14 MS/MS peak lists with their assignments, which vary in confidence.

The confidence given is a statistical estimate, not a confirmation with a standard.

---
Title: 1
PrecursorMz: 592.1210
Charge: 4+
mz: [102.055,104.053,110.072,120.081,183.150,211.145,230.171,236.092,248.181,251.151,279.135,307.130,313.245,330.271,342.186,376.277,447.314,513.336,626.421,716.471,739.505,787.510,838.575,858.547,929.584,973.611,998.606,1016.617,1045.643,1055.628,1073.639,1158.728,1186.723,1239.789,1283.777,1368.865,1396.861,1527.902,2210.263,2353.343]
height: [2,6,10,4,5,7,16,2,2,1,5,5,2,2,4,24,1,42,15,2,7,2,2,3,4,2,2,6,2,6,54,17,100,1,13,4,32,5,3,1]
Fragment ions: 102.055 = immonium E | 104.053 = immonium M | 110.072 = immonium H | 183.150 = int. LP-CO | 211.145 = int. LP | 230.171 = whole tag | 251.151 = int. IH | 342.186 = int. PLM | 376.277 = y1 | 513.336 = y2 | 626.421 = y3 | 716.471 = b2 | 739.505 = y4 | 787.510 = b3 | 838.575 = y5 | 858.547 = b4 | 929.584 = b5 | 998.606 = b6-H2O | 1016.617 = b6 | 1045.643 = a7 | 1055.628 = b7-H2O | 1073.639 = b7 | 1158.728 = a8 | 1186.723 = b8 | 1283.777 = b9 | 1368.865 = a10 | 1396.861 = b10 | 1527.902 = b11
Best candidate: [+229.1629]-K[+229.1629]EAAASGLPLMVIIHK[+229.1629], 0.99
PTMs: a TMT 6/10/11-plex tag on the N-terminus, a TMT 6/10/11-plex tag on K1 and a TMT 6/10/11-plex tag on K16
Precursor mass error: +0.6 ppm
Organism: Homo sapiens
Measured neutral mass: 2364.455 Da
Order taken from the database: K1-E2

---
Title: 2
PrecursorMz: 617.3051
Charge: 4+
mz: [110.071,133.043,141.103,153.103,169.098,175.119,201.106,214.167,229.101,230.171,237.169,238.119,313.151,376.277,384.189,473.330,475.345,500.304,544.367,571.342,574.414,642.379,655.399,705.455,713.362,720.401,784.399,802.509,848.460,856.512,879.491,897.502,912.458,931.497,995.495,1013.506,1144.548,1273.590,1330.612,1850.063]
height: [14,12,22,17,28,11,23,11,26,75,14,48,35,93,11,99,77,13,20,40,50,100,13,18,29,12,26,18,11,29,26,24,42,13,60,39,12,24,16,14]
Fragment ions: 110.071 = immonium H | 133.043 = immonium C(cam) | 201.106 = int. PM-CO | 229.101 = int. PM | 230.171 = whole tag | 376.277 = y1 | 384.189 = b5-NH3 2+ | 475.345 = y2 | 574.414 = y3 | 705.455 = y4 | 713.362 = b4 | 720.401 = b5-CH4SO | 784.399 = b5 | 802.509 = y5 | 848.460 = b6-CH4SO | 912.458 = b6 | 995.495 = b7-H2O | 1013.506 = b7 | 1144.548 = b8 | 1273.590 = b9 | 1330.612 = b10
Best candidate: [+229.1629]-AM[+15.9949]HQAQTMEGC[+57.0215]SSPMVVK[+229.1629], 0.99
PTMs: a TMT 6/10/11-plex tag on the N-terminus, oxidation on M2, carbamidomethylation on C11 and a TMT 6/10/11-plex tag on K18
Precursor mass error: -1.1 ppm
Organism: Homo sapiens
Measured neutral mass: 2465.191 Da
Order taken from the database: A1-Q4, C11-S13

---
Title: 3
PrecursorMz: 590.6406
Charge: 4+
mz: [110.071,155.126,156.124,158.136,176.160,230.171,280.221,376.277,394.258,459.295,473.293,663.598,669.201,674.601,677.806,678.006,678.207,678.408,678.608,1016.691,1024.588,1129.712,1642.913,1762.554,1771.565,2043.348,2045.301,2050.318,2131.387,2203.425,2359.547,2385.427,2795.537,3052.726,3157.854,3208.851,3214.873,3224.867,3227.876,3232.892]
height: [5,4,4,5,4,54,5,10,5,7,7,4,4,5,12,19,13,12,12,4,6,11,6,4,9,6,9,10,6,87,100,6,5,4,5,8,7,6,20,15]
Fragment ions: 230.171 = whole tag | 376.277 = y1 | 473.293 = a3 | 1016.691 = y5 | 2043.348 = y10 | 2359.547 = precursor
Best candidate: [+229.1629]-SPSQK[+229.1629]K[+229.1629]PVSK[+229.1629]K[+229.1629], 0.90
PTMs: a TMT 6/10/11-plex tag on the N-terminus, a TMT 6/10/11-plex tag on K5, a TMT 6/10/11-plex tag on K6, a TMT 6/10/11-plex tag on K10 and a TMT 6/10/11-plex tag on K11
Precursor mass error: -0.2 ppm
Organism: Homo sapiens
Measured neutral mass: 2358.533 Da
Order taken from the database: P2-K6, P7-K10

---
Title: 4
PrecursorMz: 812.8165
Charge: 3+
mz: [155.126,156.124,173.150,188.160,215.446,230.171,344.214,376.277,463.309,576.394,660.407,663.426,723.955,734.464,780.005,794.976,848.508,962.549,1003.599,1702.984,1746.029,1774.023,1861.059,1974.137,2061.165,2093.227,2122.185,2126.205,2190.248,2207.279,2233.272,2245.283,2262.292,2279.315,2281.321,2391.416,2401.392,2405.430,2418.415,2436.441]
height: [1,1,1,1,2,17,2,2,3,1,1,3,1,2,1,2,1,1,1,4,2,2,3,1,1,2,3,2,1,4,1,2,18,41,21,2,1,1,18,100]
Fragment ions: 230.171 = whole tag | 344.214 = b1 | 376.277 = y1 | 463.309 = y2 | 576.394 = y3 | 660.407 = y8 2+ | 663.426 = y4 | 734.464 = y5 | 794.976 = b8 2+ | 848.508 = y6 | 962.549 = y7 | 1003.599 = b5 | 1702.984 = b9 | 1746.029 = a10 | 1774.023 = b10 | 1861.059 = b11 | 1974.137 = b12 | 2061.165 = b13 | 2093.227 = y13 | 2436.441 = precursor
Best candidate: [+229.1629]-NSTNK[+229.1629]NK[+229.1629]NNASLSK[+229.1629], 0.90
PTMs: a TMT 6/10/11-plex tag on the N-terminus, a TMT 6/10/11-plex tag on K5, a TMT 6/10/11-plex tag on K7 and a TMT 6/10/11-plex tag on K14
Precursor mass error: +0.4 ppm
Organism: Homo sapiens
Measured neutral mass: 2435.428 Da
Order taken from the database: S2-K5

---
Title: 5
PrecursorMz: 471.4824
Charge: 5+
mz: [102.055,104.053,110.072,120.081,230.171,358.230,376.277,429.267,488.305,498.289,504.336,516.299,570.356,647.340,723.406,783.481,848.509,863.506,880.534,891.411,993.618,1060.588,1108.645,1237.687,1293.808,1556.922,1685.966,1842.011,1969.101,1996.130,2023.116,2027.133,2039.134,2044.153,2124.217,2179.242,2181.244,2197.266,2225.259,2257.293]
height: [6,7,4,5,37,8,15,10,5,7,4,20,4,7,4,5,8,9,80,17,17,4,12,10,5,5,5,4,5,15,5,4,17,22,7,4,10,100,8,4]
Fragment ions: 102.055 = immonium E | 120.081 = immonium F | 230.171 = whole tag | 376.277 = y1 | 504.336 = y2 | 848.509 = b3 | 1060.588 = b5 | 1293.808 = y6 | 1556.922 = b7-NH3 | 1685.966 = b8-NH3
Best candidate: [+229.1629]-C[+57.0215]TK[+229.1629]PDRK[+229.1629]EFQK[+229.1629], 0.90
PTMs: a TMT 6/10/11-plex tag on the N-terminus, carbamidomethylation on C1, a TMT 6/10/11-plex tag on K3, a TMT 6/10/11-plex tag on K7 and a TMT 6/10/11-plex tag on K11
Precursor mass error: -0.1 ppm
Organism: Homo sapiens
Measured neutral mass: 2352.376 Da
Order taken from the database: C1-K3, P4-D5, R6-F9

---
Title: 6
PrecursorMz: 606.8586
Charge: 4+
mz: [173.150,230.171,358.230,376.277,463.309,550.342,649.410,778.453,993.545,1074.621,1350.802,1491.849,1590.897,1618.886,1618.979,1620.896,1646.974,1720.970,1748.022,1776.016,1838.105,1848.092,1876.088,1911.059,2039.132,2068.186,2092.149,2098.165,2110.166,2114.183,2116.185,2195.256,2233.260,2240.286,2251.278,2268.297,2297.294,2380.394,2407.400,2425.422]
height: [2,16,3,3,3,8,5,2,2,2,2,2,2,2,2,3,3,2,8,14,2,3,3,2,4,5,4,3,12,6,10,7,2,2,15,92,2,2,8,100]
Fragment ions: 230.171 = whole tag | 358.230 = b1 | 376.277 = y1 | 463.309 = y2 | 550.342 = y3 | 649.410 = y4 | 778.453 = y5 | 993.545 = y7 | 1074.621 = b5 | 1350.802 = y8 | 1618.979 = a8 | 1646.974 = b8 | 1748.022 = a9 | 1776.016 = b9
Best candidate: [+229.1629]-QTEK[+229.1629]EK[+229.1629]SQEVSSK[+229.1629], 0.90
PTMs: a TMT 6/10/11-plex tag on the N-terminus, a TMT 6/10/11-plex tag on K4, a TMT 6/10/11-plex tag on K6 and a TMT 6/10/11-plex tag on K13
Precursor mass error: +0.4 ppm
Organism: Homo sapiens
Measured neutral mass: 2423.405 Da
Order taken from the database: T2-E5, S7-Q8

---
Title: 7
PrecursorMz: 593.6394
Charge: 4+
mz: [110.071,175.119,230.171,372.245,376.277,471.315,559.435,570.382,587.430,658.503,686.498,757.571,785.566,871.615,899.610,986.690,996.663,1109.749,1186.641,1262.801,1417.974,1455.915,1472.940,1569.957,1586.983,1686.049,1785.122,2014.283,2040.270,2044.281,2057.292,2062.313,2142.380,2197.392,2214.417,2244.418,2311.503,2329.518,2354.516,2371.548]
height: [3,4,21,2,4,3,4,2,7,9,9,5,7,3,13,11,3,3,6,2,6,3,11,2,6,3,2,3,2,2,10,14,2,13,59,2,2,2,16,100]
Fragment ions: 230.171 = whole tag | 376.277 = y1 | 559.435 = a1 | 587.430 = b1 | 658.503 = a2 | 686.498 = b2 | 757.571 = a3 | 785.566 = b3 | 871.615 = a4 | 899.610 = b4 | 986.690 = y4 | 996.663 = b5 | 1109.749 = b6 | 1262.801 = y6 | 1455.915 = y8-NH3 | 1472.940 = y8 | 1569.957 = y9-NH3 | 1586.983 = y9 | 1686.049 = y10 | 1785.122 = y11 | 2371.548 = precursor
Best candidate: [+229.1629]-K[+229.1629]VVNPLFEK[+229.1629]RPK[+229.1629], 0.99
PTMs: a TMT 6/10/11-plex tag on the N-terminus, a TMT 6/10/11-plex tag on K1, a TMT 6/10/11-plex tag on K9 and a TMT 6/10/11-plex tag on K12
Precursor mass error: -0.1 ppm
Organism: Homo sapiens
Measured neutral mass: 2370.528 Da
Order taken from the database: F7-E8, K9-P11

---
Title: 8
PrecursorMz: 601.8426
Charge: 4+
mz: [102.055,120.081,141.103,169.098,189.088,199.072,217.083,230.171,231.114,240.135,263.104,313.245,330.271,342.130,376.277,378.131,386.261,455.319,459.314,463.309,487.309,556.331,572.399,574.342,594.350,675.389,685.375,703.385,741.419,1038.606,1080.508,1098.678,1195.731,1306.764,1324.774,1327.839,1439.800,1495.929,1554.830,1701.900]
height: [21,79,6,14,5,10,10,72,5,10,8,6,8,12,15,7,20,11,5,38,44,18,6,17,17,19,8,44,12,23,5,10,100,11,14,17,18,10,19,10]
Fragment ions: 102.055 = a1 | 230.171 = whole tag | 342.130 = b3-H2O | 376.277 = y1 | 572.399 = y3 | 1327.839 = y8 | 1495.929 = y10
Best candidate: [+42.0106]-SETAPAAPAAPAPAEK[+229.1629]TPVK[+229.1629], 0.60
Measured neutral mass: 2403.341 Da

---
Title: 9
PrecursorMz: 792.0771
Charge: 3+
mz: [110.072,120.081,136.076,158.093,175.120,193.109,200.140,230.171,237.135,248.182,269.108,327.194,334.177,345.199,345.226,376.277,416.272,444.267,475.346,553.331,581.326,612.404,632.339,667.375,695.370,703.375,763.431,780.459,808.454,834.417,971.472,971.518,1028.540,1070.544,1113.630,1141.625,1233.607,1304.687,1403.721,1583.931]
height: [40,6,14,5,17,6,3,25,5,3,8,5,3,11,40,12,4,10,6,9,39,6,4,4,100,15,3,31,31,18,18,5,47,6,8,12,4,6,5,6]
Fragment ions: 110.072 = immonium H | 136.076 = immonium Y | 158.093 = y1-NH3 | 175.120 = y1 | 230.171 = whole tag | 237.135 = int. VH | 269.108 = int. HM | 334.177 = int. IYG | 345.199 = b1 | 345.226 = y3 | 416.272 = a2 | 444.267 = b2 | 553.331 = a3 | 581.326 = b3 | 632.339 = y6 | 667.375 = a4 | 695.370 = b4 | 703.375 = y7 | 780.459 = a5 | 808.454 = b5 | 834.417 = y8 | 971.472 = y9 | 971.518 = b6 | 1028.540 = b7 | 1070.544 = y10 | 1113.630 = a8 | 1141.625 = b8 | 1233.607 = y11 | 1304.687 = b9 | 1403.721 = y13
Best candidate: [+229.1629]-DVHNIYGLYVHMATADGLR, 0.99
PTMs: a TMT 6/10/11-plex tag on the N-terminus
Precursor mass error: -0.3 ppm
Organism: Homo sapiens
Measured neutral mass: 2373.209 Da
Order taken from the database: T14-D16, G17-L18

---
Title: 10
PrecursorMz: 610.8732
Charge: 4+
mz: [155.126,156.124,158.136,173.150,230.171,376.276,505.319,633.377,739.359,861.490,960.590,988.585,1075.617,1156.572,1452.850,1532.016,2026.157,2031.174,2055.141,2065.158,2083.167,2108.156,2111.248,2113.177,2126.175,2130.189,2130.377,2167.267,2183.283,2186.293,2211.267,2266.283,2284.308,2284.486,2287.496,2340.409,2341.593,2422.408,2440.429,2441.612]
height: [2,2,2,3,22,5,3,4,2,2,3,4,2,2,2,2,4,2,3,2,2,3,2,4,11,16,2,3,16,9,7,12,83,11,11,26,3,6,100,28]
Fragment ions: 230.171 = whole tag | 376.276 = y1 | 505.319 = y2 | 739.359 = b5 | 1532.016 = y7
Best candidate: [+229.1629]-AEDGHAVAK[+229.1629]K[+229.1629]QLEK[+229.1629], 0.90
PTMs: a TMT 6/10/11-plex tag on the N-terminus, a TMT 6/10/11-plex tag on K9, a TMT 6/10/11-plex tag on K10 and a TMT 6/10/11-plex tag on K14
Precursor mass error: +0.7 ppm
Organism: Homo sapiens
Measured neutral mass: 2439.464 Da
Order taken from the database: A1-H5, A6-V7, A8-L12

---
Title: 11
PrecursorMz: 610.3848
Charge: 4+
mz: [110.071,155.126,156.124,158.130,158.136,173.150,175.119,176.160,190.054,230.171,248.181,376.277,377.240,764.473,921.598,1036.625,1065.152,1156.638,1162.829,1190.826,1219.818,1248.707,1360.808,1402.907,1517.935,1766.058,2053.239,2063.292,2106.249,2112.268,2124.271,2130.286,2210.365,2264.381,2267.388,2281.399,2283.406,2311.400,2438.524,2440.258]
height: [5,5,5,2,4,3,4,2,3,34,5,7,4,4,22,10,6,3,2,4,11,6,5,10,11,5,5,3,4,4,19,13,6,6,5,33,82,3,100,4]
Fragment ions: 230.171 = whole tag | 376.277 = y1 | 377.240 = b1 | 921.598 = y4 | 1036.625 = y5 | 1162.829 = a4 | 1190.826 = b4 | 1248.707 = y7 | 1402.907 = b6 | 1517.935 = b7 | 2438.524 = precursor
Best candidate: [+229.1629]-FVK[+229.1629]K[+229.1629]PDDGK[+229.1629]MK[+229.1629], 0.99
PTMs: a TMT 6/10/11-plex tag on the N-terminus, a TMT 6/10/11-plex tag on K3, a TMT 6/10/11-plex tag on K4, a TMT 6/10/11-plex tag on K9 and a TMT 6/10/11-plex tag on K11
Precursor mass error: -0.2 ppm
Organism: Homo sapiens
Measured neutral mass: 2437.510 Da
Order taken from the database: V2-K4, P5-D6, G8-M10

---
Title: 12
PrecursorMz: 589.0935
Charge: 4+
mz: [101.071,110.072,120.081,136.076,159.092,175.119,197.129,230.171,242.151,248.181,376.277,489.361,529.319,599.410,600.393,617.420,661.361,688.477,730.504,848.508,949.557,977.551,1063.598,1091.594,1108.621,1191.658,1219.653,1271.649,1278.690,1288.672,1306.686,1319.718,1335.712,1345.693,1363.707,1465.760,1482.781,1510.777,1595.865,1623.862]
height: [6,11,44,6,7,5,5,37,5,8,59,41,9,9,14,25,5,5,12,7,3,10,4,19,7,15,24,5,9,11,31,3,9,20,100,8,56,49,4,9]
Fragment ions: 101.071 = immonium Q | 120.081 = immonium F | 230.171 = whole tag | 242.151 = int. LQ | 376.277 = y1 | 489.361 = y2 | 599.410 = y3-H2O | 600.393 = y3-NH3 | 617.420 = y3 | 688.477 = b2 | 730.504 = y4 | 848.508 = b3 | 949.557 = a4 | 977.551 = b4 | 1063.598 = a5 | 1091.594 = b5 | 1191.658 = a6 | 1219.653 = b6 | 1278.690 = a7 | 1288.672 = b7-H2O | 1306.686 = b7 | 1335.712 = a8 | 1345.693 = b8-H2O | 1363.707 = b8 | 1482.781 = a9 | 1510.777 = b9 | 1595.865 = a10 | 1623.862 = b10
Best candidate: [+229.1629]-TK[+229.1629]C[+57.0215]ENQSGFILQLK[+229.1629], 0.99
PTMs: a TMT 6/10/11-plex tag on the N-terminus, a TMT 6/10/11-plex tag on K2, carbamidomethylation on C3 and a TMT 6/10/11-plex tag on K14
Precursor mass error: +0.2 ppm
Organism: Homo sapiens
Measured neutral mass: 2352.345 Da
Order taken from the database: T1-K2

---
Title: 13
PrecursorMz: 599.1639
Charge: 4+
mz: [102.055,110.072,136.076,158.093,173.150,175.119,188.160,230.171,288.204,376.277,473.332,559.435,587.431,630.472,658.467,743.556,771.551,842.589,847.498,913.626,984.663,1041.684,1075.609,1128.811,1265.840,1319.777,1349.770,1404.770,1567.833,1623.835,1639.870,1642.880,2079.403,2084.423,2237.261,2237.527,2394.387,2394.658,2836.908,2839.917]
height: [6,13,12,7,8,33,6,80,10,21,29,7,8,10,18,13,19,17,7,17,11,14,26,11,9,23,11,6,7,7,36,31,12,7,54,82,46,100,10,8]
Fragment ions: 230.171 = whole tag | 376.277 = y1 | 473.332 = y2 | 630.472 = a2 | 658.467 = b2 | 743.556 = a3 | 771.551 = b3 | 1128.811 = b4 | 1265.840 = y8
Best candidate: [+229.1629]-AK[+229.1629]LK[+229.1629]PGAPLK[+229.1629]PK[+229.1629], 0.90
PTMs: a TMT 6/10/11-plex tag on the N-terminus, a TMT 6/10/11-plex tag on K2, a TMT 6/10/11-plex tag on K4, a TMT 6/10/11-plex tag on K10 and a TMT 6/10/11-plex tag on K12
Precursor mass error: -0.3 ppm
Organism: Homo sapiens
Measured neutral mass: 2392.626 Da
Order taken from the database: A1-K2, P5-K10

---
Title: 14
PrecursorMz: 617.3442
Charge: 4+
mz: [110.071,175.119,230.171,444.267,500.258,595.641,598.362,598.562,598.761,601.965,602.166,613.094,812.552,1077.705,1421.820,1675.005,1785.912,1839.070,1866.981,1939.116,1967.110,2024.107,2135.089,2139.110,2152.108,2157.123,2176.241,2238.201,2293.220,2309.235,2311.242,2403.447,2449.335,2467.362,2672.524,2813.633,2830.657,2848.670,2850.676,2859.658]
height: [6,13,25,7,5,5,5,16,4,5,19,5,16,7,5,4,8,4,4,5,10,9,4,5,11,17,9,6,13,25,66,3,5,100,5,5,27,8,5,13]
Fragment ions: 110.071 = immonium H | 175.119 = y1 | 230.171 = whole tag | 444.267 = b2 | 500.258 = y4 | 613.094 = precursor-NH3 4+ | 1675.005 = b9 | 1939.116 = a11 | 1967.110 = b11
Best candidate: [+229.1629]-VDSEK[+229.1629]SNK[+229.1629]VYEHTSR, 0.90
PTMs: a TMT 6/10/11-plex tag on the N-terminus, a TMT 6/10/11-plex tag on K5 and a TMT 6/10/11-plex tag on K8
Precursor mass error: -0.2 ppm
Organism: Homo sapiens
Measured neutral mass: 2465.348 Da
Order taken from the database: V1-D2, S3-V9, Y10-E11, H12-S14

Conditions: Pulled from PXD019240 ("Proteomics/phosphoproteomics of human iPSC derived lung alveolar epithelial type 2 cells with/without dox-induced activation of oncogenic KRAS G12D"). This one is from Homo sapiens. The digesting enzyme was trypsin. The experiment used Q Exactive HF-X as its mass spectrometer. Fragments with a clear isotope pattern were recalculated as singly charged ions.